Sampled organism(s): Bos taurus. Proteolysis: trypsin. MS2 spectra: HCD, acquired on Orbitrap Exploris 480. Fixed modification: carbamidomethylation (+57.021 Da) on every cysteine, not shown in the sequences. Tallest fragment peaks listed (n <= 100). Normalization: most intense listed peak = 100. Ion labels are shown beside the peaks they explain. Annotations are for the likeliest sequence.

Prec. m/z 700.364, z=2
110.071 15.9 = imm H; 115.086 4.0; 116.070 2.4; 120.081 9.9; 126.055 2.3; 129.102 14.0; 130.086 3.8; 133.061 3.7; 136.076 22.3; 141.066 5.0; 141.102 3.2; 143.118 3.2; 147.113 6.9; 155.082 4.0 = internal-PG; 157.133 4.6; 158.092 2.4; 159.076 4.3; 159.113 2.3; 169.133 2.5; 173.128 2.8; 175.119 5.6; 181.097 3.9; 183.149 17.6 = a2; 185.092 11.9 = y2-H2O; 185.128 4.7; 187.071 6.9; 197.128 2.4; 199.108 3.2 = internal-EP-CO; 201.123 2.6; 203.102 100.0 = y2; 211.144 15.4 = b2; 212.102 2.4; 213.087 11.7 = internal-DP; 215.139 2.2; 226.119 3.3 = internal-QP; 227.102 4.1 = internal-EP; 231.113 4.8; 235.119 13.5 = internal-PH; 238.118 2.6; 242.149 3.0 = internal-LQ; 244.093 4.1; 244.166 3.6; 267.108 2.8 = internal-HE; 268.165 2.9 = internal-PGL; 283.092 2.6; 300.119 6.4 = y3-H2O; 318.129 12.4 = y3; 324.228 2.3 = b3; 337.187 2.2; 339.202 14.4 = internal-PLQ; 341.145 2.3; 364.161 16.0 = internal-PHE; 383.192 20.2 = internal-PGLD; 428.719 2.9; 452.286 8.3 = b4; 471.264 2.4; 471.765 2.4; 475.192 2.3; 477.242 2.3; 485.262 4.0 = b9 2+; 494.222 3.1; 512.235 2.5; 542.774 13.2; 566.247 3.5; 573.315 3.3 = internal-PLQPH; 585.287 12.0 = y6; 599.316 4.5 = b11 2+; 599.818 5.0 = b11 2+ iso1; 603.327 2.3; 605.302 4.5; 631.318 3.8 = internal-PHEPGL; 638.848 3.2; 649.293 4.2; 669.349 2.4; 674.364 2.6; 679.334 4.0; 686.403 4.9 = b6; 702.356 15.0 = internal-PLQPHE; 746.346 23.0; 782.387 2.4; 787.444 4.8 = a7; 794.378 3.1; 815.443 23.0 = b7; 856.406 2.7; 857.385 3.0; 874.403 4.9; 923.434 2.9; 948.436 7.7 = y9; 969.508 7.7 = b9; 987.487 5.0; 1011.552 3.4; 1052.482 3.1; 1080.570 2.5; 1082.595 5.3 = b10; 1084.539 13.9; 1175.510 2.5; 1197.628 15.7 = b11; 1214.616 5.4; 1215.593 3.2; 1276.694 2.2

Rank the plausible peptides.
- IPLQPHEPGLDPS 99%

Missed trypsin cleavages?
No site was missed.

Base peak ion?
m/z 203.102 is due to y2, that is, the last 2 residues (PS), charge 1+.

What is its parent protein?
Solute carrier family 22 member 8 (SLC22A8, F1MII8), residues 531 to 543.